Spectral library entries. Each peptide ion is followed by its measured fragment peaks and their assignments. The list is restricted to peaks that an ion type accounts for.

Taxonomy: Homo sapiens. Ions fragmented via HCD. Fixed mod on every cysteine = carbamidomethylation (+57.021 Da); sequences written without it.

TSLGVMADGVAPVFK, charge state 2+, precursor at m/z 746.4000
120.081 [11] (imm F)
129.102 [16] (y1-H2O)
147.113 [10] (y1)
161.092 [10] (a2)
171.076 [13] (b2-H2O)
197.128 [9] (int(PV))
201.124 [11] (int(SL))
272.124 [15] (int(DGV))
284.160 [16] (b3-H2O)
294.181 [44] (y2)
341.182 [18] (b4-H2O)
359.194 [13] (b4)
458.261 [10] (b5)
490.304 [88] (y4)
561.340 [43] (y5)
717.431 [49] (y7)
832.456 [49] (y8)
903.486 [45] (y9)
1034.545 [100] (y10)
1190.634 [37] (y12)
Estimated probability: 0.99